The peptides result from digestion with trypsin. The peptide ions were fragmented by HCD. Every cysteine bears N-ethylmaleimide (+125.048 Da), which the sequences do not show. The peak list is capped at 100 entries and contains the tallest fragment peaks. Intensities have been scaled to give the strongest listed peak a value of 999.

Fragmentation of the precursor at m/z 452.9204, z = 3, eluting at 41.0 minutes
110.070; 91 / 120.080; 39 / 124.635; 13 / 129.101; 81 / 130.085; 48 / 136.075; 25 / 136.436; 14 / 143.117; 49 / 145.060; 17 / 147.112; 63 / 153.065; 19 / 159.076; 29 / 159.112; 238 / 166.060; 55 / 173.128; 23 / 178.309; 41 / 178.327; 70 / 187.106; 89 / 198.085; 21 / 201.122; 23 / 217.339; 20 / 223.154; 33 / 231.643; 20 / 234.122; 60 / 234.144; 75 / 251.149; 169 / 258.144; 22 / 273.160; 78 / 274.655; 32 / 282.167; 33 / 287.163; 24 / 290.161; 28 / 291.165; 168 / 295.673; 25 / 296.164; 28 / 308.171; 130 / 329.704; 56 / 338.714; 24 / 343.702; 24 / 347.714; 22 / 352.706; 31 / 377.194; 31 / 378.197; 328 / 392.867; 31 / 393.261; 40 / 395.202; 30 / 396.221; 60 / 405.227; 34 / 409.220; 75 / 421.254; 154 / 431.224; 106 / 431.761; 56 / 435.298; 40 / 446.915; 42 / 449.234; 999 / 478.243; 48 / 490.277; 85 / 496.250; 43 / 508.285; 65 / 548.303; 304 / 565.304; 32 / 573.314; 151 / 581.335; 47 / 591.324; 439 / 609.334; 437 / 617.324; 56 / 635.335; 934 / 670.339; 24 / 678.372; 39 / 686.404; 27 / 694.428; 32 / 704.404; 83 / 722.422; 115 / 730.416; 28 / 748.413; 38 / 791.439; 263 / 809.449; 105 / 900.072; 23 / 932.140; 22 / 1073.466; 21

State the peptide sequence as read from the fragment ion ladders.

The 3+ precursor ion, m/z 452.9204, has neutral mass 1355.739 Da.

y ions: C-terminus first, starting mass water plus a proton (19.018):
y1 147.112: +128.094 = K
y2 234.144: +87.032 = S
y3 291.165: +57.021 = G
y4 378.197: +87.032 = S
y5 449.234: +71.037 = A
y6 548.303: +99.069 = V
y7 635.335: +87.032 = S
y8 748.413: +113.078 = L/I
From: last y ion; to: whole peptide (MH+); difference: 608.33 = an unassigned stretch

With a proton (1.007) as the starting point, the b ladder from the N-terminus reads:
b2 251.149: +250.142 = a mass that would fit H + L/I
b3 308.171: +57.022 = G
b4 421.254: +113.083 = L/I
b5 508.285: +87.031 = S
b6 609.334: +101.049 = T
b7 722.422: +113.088 = L/I
b8 809.449: +87.027 = S

From these steps alone: [gap 250.142]GLSTLSVASGSK. Read L as L or I.

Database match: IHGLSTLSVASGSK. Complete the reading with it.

250.142 = IH (calculated 250.143)
Whole peptide: calculated 1355.741 Da, measured 1355.739.

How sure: 99%
Peak annotations: 110.070 (immonium H); 129.101 (y(1)-H2O); 130.085 (y(1)-NH3); 145.060 (internal SG); 147.112 (y(1)); 159.076 (internal AS); 159.112 (internal SV-CO); 173.128 (internal LS-CO); 187.106 (internal SV); 201.122 (internal LS); 223.154 (a(2)); 234.144 (y(2)); 251.149 (b(2)); 258.144 (internal GLS); 274.655 (y(6)^2+); 290.161 (b(3)-H2O); 291.165 (y(3)); 296.164 (b(6)-H2O^2+); 308.171 (b(3)); 352.706 (b(7)-H2O^2+); 378.197 (y(4)); 393.261 (a(4)); 395.202 (internal HGLS); 396.221 (b(8)-H2O^2+); 405.227 (b(8)^2+); 421.254 (b(4)); 431.224 (y(5)-H2O); 446.915 (parent-H2O^3+); 449.234 (y(5)); 490.277 (b(10)^2+); 508.285 (b(5)); 548.303 (y(6)); 581.335 (a(6)); 591.324 (b(6)-H2O); 609.334 (b(6)); 617.324 (y(7)-H2O); 635.335 (y(7)); 704.404 (b(7)-H2O); 722.422 (b(7)); 748.413 (y(8)); 791.439 (b(8)-H2O); 809.449 (b(8))